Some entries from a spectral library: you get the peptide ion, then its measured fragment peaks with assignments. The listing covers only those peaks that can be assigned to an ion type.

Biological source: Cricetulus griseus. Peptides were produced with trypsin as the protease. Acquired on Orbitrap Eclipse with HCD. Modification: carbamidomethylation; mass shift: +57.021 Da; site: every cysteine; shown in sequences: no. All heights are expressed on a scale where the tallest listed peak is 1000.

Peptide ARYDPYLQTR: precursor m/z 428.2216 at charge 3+
136.075 <1000> [imm Y]
158.092 <57> [y1-NH3]
175.118 <312> [y1]
242.149 <93> [internal LQ]
253.622 <69> [b4^2]
276.166 <204> [y2]
387.200 <150> [y3-NH3]
404.224 <743> [y3]
488.225 <107> [b4-H2O]
500.283 <121> [y4-NH3]
506.234 <863> [b4]
517.308 <930> [y4]
603.286 <708> [b5]
680.369 <101> [y5]
738.354 <211> [a6]
766.348 <448> [b6]
Est. probability: 99%

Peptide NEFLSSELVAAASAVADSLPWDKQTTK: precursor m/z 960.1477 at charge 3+
216.097 <360> [a2]
226.082 <195> [b2-H2O]
244.092 <861> [b2]
391.160 <1000> [b3]
417.194 <97> [internal LSSE]
504.244 <180> [b4]
605.361 <183> [y5]
756.369 <85> [internal PWDKQT]
823.924 <67> [y15^2]
859.439 <193> [y16^2]
894.954 <170> [y17^2]
895.453 <258> [y17^2 13C]
930.482 <320> [y18^2]
980.013 <288> [y19^2]
1003.515 <585> [y8]
1036.561 <201> [y20^2]
1101.061 <138> [y21^2]
1144.581 <241> [y22^2]
1188.105 <567> [y23^2]
1203.628 <221> [y10]
1244.650 <331> [y24^2]
1318.210 <128> [y25^2]
1318.674 <435> [y11]
1389.681 <361> [y12]
1390.701 <277> [b14]
1488.753 <248> [y13]
1559.793 <103> [y14]
1560.805 <131> [b16]
1646.845 <222> [y15]
1717.892 <142> [y16]
1788.937 <109> [y17]
Est. probability: 99%